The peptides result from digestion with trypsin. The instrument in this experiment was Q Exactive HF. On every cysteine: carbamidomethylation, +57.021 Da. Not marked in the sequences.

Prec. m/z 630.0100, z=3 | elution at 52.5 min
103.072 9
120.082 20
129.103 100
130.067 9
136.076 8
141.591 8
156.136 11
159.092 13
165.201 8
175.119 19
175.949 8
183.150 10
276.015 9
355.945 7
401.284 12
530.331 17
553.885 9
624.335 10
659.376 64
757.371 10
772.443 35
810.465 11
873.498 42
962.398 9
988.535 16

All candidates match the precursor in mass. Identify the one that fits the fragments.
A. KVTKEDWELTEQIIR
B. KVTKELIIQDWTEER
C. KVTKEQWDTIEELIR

C
Matched b and y ions: 2 for A, 1 for B and 7 for C.

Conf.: 99%
Fragment matches: 159.092: imm W | 175.119: y1+ | 401.284: y3+ | 530.331: y4+ | 624.335: precursor-NH3+++ | 659.376: y5+ | 772.443: y6+ | 873.498: y7+ | 988.535: y8+